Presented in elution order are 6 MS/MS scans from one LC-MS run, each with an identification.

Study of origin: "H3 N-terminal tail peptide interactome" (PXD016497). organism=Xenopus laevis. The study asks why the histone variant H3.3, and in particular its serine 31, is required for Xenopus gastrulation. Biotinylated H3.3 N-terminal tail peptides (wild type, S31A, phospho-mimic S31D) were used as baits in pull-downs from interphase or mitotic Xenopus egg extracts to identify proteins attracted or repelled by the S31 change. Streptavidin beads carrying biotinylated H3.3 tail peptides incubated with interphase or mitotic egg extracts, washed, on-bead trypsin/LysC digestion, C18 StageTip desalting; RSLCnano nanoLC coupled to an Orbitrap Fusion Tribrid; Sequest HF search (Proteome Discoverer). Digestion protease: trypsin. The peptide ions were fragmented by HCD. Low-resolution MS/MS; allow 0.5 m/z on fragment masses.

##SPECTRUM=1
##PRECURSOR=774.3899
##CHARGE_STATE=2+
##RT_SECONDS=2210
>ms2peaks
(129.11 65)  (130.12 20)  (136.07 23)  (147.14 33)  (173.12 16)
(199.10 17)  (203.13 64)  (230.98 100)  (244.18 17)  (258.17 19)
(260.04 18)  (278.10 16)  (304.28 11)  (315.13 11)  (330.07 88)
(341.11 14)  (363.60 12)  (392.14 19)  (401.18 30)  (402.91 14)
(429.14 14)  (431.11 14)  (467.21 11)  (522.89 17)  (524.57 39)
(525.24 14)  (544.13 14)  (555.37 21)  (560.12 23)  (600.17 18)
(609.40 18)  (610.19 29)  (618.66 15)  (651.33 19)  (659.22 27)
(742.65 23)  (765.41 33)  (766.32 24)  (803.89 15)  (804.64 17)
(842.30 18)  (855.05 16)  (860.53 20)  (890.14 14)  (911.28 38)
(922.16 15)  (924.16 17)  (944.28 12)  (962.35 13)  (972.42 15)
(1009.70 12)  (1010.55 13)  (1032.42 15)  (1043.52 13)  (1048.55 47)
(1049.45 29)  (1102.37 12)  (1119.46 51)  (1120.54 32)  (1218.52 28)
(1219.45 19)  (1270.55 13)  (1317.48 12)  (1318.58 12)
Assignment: MVVVAHENYLNMK
Estimated probability: 99%
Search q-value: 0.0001
Protein match: TRPM8 channel-associated factor homolog (LOC108711268, A0A1L8GZZ1)
Peak identities: [(129.11, "y1-H2O"), (136.07, "imm Y"), (147.14, "y1"), (203.13, "a2"), (230.98, "b2"), (260.04, "y2-H2O"), (278.10, "y2"), (330.07, "b3"), (392.14, "y3"), (401.18, "a4"), (429.14, "b4"), (524.57, "y8++"), (560.12, "y9++"), (659.22, "y11++"), (765.41, "prec-H2O++"), (911.28, "y7"), (1043.52, "b9"), (1048.55, "y8"), (1049.45, "y8 iso1"), (1119.46, "y9"), (1120.54, "y9 iso1"), (1218.52, "y10"), (1219.45, "y10 iso1"), (1270.55, "b11"), (1317.48, "y11"), (1318.58, "y11 iso1")]

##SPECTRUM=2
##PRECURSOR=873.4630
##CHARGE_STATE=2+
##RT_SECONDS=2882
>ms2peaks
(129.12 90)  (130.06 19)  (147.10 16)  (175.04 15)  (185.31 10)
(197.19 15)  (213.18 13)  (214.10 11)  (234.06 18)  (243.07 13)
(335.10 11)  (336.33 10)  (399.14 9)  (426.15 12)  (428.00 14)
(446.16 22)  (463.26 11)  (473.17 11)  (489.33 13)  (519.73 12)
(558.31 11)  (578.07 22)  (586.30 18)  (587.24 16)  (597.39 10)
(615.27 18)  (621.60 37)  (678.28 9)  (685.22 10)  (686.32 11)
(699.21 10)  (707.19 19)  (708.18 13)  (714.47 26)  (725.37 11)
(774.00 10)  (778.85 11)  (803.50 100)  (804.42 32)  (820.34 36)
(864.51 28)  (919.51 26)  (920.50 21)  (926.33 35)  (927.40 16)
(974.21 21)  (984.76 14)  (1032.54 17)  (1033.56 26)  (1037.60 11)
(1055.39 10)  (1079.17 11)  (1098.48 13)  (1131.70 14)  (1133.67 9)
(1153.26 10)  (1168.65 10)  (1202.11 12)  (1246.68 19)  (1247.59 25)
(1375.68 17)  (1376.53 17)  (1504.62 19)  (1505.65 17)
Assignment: KLEEDVLVLEDQTSK
Estimated probability: 99%
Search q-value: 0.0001
Protein match: Myosin-9 (myh9.S, A0A1L8GGP5)
Peak identities: [(129.12, "y1-H2O"), (147.10, "y1"), (234.06, "y2"), (335.10, "y3"), (446.16, "y4-NH3"), (463.26, "y4"), (578.07, "y5"), (597.39, "b5-H2O"), (615.27, "b5"), (686.32, "a6"), (707.19, "y6"), (714.47, "b6"), (820.34, "y7"), (864.51, "prec-H2O++"), (919.51, "y8"), (926.33, "b8"), (927.40, "b8 iso1"), (1032.54, "y9"), (1131.70, "y10"), (1168.65, "b10"), (1246.68, "y11"), (1375.68, "y12"), (1376.53, "y12 iso1"), (1504.62, "y13"), (1505.65, "y13 iso1")]

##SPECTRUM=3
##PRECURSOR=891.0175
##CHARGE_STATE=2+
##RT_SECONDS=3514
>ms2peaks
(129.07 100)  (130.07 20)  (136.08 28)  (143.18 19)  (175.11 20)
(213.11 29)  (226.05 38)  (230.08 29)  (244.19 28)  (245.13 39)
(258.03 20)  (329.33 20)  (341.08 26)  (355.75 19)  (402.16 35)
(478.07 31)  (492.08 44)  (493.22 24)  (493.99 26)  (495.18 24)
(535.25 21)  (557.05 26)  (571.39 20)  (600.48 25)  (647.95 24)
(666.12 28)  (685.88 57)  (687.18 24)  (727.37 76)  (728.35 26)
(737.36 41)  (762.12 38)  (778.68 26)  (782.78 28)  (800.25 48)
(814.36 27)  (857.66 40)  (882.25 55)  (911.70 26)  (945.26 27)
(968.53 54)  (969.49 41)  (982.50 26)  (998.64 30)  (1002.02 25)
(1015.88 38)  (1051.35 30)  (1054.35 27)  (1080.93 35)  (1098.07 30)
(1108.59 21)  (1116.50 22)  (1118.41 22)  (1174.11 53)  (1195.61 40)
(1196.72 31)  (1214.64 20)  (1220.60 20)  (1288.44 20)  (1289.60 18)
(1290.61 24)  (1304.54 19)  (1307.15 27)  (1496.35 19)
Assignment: KTVEQNIQLPAALLSR
Estimated probability: 90%
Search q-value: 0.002
Peak identities: [(175.11, "y1"), (213.11, "b2-NH3"), (230.08, "b2"), (329.33, "b3"), (727.37, "y7"), (728.35, "y7 iso1"), (882.25, "prec-H2O++"), (968.53, "y9"), (969.49, "y9 iso1"), (1054.35, "b9"), (1195.61, "y11"), (1196.72, "y11 iso1")]

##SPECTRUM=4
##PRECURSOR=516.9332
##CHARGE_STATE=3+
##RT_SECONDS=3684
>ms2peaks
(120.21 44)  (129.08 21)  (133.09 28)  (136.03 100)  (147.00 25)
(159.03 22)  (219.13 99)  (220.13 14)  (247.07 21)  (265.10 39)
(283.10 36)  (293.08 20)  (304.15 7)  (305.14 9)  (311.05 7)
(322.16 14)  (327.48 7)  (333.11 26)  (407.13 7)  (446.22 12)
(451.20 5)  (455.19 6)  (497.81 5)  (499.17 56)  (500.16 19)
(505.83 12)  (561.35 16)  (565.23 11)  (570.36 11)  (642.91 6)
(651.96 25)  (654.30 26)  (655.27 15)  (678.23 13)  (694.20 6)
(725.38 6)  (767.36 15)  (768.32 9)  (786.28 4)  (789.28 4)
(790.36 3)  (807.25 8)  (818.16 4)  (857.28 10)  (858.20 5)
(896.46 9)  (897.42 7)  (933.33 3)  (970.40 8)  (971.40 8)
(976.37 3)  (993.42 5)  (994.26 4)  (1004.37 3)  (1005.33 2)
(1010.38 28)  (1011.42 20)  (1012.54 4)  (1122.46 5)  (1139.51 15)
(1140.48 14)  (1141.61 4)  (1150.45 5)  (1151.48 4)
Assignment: VFYENEIHALWK
Estimated probability: 99%
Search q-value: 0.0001
Peak identities: [(120.21, "imm F"), (129.08, "y1-H2O"), (136.03, "imm Y"), (147.00, "y1"), (159.03, "imm W"), (219.13, "a2"), (247.07, "b2"), (333.11, "y2"), (446.22, "y3"), (499.17, "y4-H2O"), (500.16, "y4-H2O iso1"), (505.83, "y8++"), (561.35, "y9-H2O++"), (570.36, "y9++"), (642.91, "y10-H2O++"), (651.96, "y10++"), (654.30, "y5"), (655.27, "y5 iso1"), (725.38, "y11++"), (767.36, "y6"), (768.32, "y6 iso1"), (896.46, "y7"), (993.42, "y8-NH3"), (1010.38, "y8"), (1011.42, "y8 iso1"), (1122.46, "y9-NH3"), (1139.51, "y9")]

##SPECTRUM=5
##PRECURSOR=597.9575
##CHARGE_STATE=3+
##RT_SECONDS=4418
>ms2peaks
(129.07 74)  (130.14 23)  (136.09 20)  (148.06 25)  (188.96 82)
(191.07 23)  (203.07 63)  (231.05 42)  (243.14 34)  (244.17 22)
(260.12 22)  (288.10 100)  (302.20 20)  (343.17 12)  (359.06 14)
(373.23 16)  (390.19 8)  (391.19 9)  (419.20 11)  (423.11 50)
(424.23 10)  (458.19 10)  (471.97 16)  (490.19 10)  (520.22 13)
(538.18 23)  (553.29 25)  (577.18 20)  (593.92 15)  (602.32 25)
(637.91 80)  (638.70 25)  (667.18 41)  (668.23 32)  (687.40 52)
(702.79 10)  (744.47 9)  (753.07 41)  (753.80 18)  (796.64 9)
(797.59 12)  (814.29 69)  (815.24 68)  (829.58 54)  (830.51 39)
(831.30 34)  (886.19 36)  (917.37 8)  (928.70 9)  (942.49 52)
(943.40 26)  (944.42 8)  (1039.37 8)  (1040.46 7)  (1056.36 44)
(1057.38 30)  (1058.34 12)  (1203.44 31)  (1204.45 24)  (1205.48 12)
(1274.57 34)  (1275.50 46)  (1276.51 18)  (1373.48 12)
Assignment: MGVMVAFNKFEDFTR
Estimated probability: 99%
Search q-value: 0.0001
Protein match: acetyl-CoA carboxylase (LOC108715603, A0A1L8HZX3)
Peak identities: [(188.96, "b2"), (260.12, "a3"), (288.10, "b3"), (419.20, "b4"), (423.11, "y3"), (424.23, "y3 iso1"), (471.97, "y7++"), (490.19, "a5 or b9++"), (538.18, "y4"), (602.32, "y9++"), (637.91, "y10++"), (667.18, "y5"), (687.40, "y11++"), (753.07, "y12++"), (814.29, "y6"), (942.49, "y7"), (943.40, "y7 iso1"), (1039.37, "y8-NH3"), (1056.36, "y8"), (1057.38, "y8 iso1"), (1203.44, "y9"), (1204.45, "y9 iso1"), (1274.57, "y10"), (1373.48, "y11")]

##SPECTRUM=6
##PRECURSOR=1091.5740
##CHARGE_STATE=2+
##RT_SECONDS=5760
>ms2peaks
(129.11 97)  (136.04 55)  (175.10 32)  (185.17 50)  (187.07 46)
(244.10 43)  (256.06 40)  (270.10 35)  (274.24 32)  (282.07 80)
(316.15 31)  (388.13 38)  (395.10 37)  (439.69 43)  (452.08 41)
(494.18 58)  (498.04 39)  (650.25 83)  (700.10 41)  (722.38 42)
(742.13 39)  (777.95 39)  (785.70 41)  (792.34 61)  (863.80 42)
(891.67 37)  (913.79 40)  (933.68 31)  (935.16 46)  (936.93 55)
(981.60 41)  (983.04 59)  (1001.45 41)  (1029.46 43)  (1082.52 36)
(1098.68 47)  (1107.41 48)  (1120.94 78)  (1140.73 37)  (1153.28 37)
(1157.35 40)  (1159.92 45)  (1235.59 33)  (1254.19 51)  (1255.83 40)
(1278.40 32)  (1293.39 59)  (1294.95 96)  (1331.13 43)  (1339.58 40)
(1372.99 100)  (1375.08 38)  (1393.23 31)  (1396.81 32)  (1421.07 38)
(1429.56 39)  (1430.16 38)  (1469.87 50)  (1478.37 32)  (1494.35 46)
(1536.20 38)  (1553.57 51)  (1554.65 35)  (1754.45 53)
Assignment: VLSLSEGNFDQTVAAGVSFIK
Estimated probability: 90%
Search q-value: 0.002
Protein match: Thioredoxin domain-containing protein 5 (txndc5.S, A0A1L8FS49)
Peak identities: [(185.17, "a2"), (282.07, "b3-H2O"), (494.18, "y4"), (650.25, "y6"), (792.34, "y8"), (1082.52, "prec-H2O++"), (1235.59, "y12"), (1553.57, "y15"), (1554.65, "y15 iso1")]